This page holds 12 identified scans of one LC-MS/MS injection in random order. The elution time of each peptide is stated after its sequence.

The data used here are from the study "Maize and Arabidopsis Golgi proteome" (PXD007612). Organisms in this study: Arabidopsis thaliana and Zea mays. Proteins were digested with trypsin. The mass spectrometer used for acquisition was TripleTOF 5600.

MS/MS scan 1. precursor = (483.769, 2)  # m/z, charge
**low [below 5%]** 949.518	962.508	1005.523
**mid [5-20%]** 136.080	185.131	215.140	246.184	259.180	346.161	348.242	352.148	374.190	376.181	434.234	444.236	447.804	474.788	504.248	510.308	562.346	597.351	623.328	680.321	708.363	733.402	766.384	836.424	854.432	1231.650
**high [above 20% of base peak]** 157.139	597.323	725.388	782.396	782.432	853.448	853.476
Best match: LAGQSYTVK (0.99)
Annotated peaks: 246.184 y2 | 510.308 y4 | 597.323 y5 | 725.388 y6 | 782.396 y7 | 853.448 y8 | 185.131 b2 | 708.363 y6-NH3 | 836.424 y8-NH3 | 157.139 a2 | 352.148 internal SYT
tR = 18.7 min

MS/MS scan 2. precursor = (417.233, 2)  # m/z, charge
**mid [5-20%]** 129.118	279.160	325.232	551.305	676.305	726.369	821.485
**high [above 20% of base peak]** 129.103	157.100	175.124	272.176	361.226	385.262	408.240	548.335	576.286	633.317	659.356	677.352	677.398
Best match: GVEYLPR (0.98)
Annotated peaks: 175.124 y1 | 272.176 y2 | 385.262 y3 | 548.335 y4 | 677.352 y5 | 157.100 b2 | 659.356 b6 | 129.103 a2 | 408.240 prec-H2O++ | 129.118 imm R
tR = 25.4 min

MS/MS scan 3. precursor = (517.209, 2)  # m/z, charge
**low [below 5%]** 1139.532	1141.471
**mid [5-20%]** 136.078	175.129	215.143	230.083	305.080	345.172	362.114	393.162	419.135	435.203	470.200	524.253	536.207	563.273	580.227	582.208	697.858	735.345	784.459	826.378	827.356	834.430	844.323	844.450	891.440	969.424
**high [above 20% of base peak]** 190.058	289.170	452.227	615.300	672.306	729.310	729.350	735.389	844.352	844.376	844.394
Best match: [Acetyl]-M[Oxidation]DGGYYGGR (0.99)
Annotated peaks: 175.129 y1 | 289.170 y3 | 452.227 y4 | 615.300 y5 | 672.306 y6 | 729.350 y7 | 844.352 y8 | 190.058 b1 | 305.080 b2 | 362.114 b3 | 419.135 b4 | 582.208 b5 | 435.203 y4-NH3 | 826.378 y8-H2O | 827.356 y8-NH3 | 230.083 internal DGG | 136.078 imm Y
tR = 20.7 min

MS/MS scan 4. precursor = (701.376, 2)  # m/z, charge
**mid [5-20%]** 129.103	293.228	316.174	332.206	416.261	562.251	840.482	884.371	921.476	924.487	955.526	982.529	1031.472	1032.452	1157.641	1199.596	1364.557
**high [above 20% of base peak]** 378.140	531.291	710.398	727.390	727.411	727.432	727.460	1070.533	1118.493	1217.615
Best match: LAFDDLPVDLQR (0.99)
Annotated peaks: 416.261 y3 | 531.291 y4 | 727.411 y6 | 840.482 y7 | 955.526 y8 | 1070.533 y9 | 1217.615 y10 | 332.206 b3 | 562.251 b5 | 710.398 y6-NH3 | 1199.596 y10-H2O
tR = 46.5 min

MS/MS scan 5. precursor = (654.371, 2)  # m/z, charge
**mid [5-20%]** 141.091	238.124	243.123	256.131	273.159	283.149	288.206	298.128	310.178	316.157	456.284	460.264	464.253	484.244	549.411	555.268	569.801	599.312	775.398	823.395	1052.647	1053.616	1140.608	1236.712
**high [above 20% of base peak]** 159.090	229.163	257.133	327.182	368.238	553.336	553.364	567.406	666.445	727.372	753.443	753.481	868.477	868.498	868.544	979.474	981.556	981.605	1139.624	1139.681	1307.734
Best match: APSALDSLPAPLR (0.99)
Annotated peaks: 288.206 y2 | 456.284 y4 | 553.336 y5 | 666.445 y6 | 753.443 y7 | 868.498 y8 | 981.556 y9 | 1052.647 y10 | 1139.624 y11 | 1236.712 y12 | 256.131 b3 | 555.268 b6 | 368.238 y3-NH3 | 238.124 b3-H2O | 1307.734 prec | 484.244 internal PSALD
tR = 41.3 min

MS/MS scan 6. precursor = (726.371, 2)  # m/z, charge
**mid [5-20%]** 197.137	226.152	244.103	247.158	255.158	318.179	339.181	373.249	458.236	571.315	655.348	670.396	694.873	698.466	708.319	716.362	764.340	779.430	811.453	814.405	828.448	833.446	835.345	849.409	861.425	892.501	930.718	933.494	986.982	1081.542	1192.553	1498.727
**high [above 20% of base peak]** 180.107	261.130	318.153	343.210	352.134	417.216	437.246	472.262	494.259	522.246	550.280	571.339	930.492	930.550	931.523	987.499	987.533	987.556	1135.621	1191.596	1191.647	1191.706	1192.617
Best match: LM[Oxidation]GFGPYVVEPAR (0.99)
Annotated peaks: 343.210 y3 | 472.262 y4 | 571.315 y5 | 670.396 y6 | 833.446 y7 | 417.216 y7++ | 930.492 y8 | 987.533 y9 | 494.259 y9++ | 1191.596 y11 | 261.130 b2 | 318.153 b3 | 522.246 b5 | 458.236 b5-CH4SO | 764.340 b7-H2O | 352.134 internal M[Oxidation]GF
tR = 39.0 min

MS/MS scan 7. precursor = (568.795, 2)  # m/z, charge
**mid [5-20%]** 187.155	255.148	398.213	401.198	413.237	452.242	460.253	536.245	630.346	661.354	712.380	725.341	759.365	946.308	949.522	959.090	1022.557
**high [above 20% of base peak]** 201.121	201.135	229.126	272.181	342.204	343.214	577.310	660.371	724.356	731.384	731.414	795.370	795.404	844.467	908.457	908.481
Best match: DILAM[Oxidation]SFAPR (0.99)
Annotated peaks: 272.181 y2 | 343.214 y3 | 577.310 y5 | 724.356 y6 | 795.370 y7 | 908.457 y8 | 229.126 b2 | 342.204 b3 | 413.237 b4 | 255.148 y2-NH3 | 731.384 y7-CH4SO | 844.467 y8-CH4SO | 201.121 a2
tR = 37.0 min

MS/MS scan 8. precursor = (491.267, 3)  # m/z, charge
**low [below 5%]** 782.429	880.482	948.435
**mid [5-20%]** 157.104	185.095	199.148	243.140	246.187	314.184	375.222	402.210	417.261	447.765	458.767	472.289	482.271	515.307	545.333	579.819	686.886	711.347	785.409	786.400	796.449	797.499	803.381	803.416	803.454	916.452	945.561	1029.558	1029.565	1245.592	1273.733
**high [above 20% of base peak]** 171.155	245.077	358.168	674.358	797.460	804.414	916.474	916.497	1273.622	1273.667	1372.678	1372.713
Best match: VVDELLEEQGGKR (0.99)
Annotated peaks: 417.261 y4 | 545.333 y5 | 674.358 y6 | 803.416 y7 | 402.210 y7++ | 916.474 y8 | 458.767 y8++ | 1029.565 y9 | 515.307 y9++ | 579.819 y10++ | 1273.622 y11 | 1372.713 y12 | 686.886 y12++ | 199.148 b2 | 314.184 b3 | 785.409 y7-H2O | 786.400 y7-NH3 | 171.155 a2 | 358.168 internal DEL
tR = 26.3 min

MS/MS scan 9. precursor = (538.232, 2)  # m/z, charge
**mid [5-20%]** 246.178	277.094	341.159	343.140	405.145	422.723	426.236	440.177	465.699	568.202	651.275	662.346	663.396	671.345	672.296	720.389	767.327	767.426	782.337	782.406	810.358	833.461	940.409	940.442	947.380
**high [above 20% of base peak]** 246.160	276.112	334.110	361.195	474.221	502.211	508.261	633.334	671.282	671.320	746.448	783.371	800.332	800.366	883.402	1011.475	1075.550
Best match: AGM[Oxidation]EYFDAR (0.99)
Annotated peaks: 246.160 y2 | 361.195 y3 | 508.261 y4 | 671.320 y5 | 800.366 y6 | 947.380 y7 | 474.221 y7++ | 276.112 b3 | 405.145 b4 | 568.202 b5 | 782.337 y6-H2O | 883.402 y7-CH4SO | 465.699 y7-NH3++ | 651.275 b6-CH4SO | 334.110 internal GM[Oxidation]E
tR = 23.6 min

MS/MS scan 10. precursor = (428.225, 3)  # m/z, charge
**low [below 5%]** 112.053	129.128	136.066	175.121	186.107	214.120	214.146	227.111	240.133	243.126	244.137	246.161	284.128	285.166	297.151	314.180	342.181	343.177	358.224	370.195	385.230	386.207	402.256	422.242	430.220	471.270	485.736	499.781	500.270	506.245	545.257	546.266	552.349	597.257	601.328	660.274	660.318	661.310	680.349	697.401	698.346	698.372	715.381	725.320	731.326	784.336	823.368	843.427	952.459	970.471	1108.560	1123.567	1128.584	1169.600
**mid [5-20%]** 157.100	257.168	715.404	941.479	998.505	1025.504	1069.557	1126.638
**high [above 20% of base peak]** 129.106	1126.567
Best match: GVGAGPEPTDARR (0.99)
Annotated peaks: 175.121 y1 | 402.256 y3 | 715.381 y6 | 941.479 y8 | 998.505 y9 | 1069.557 y10 | 1126.567 y11 | 157.100 b2 | 214.120 b3 | 285.166 b4 | 342.181 b5 | 952.459 b11 | 1108.560 b12 | 385.230 y3-NH3 | 500.270 y4-NH3 | 601.328 y5-NH3 | 697.401 y6-H2O | 698.346 y6-NH3 | 546.266 b12-NH3++ | 129.106 a2 | 257.168 a4 | 314.180 a5 | 284.128 internal GPE | 343.177 internal DAR
tR = 14.4 min

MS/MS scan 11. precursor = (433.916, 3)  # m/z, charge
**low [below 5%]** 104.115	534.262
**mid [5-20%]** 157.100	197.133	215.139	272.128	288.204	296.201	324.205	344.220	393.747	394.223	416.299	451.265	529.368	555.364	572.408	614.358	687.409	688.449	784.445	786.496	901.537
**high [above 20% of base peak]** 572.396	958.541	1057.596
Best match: EIVGDVDGVKIR (0.99)
Annotated peaks: 288.204 y2 | 416.299 y3 | 572.396 y5 | 687.409 y6 | 344.220 y6++ | 786.496 y7 | 393.747 y7++ | 901.537 y8 | 451.265 y8++ | 958.541 y9 | 1057.596 y10 | 555.364 y5-NH3 | 324.205 b3-H2O | 215.139 a2 | 157.100 internal VG | 272.128 internal VGD
tR = 30.9 min

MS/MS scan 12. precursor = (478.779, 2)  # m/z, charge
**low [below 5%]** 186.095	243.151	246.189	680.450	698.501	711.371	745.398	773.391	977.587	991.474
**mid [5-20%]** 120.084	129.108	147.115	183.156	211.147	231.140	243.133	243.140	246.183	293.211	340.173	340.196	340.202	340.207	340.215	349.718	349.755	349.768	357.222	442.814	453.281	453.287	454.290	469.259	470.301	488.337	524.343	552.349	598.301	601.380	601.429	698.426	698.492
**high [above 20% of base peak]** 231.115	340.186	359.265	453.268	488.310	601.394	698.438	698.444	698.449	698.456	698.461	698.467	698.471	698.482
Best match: [Gln->pyro-Glu]-QFPLELVK (0.99)
Annotated peaks: 147.115 y1 | 246.183 y2 | 359.265 y3 | 488.310 y4 | 601.394 y5 | 698.444 y6 | 349.718 y6++ | 469.259 b4 | 598.301 b5 | 711.371 b6 | 470.301 y4-H2O | 680.450 y6-H2O | 231.115 a2 | 340.186 internal PLE | 453.268 internal PLEL | 552.349 internal PLELV
tR = 53.7 min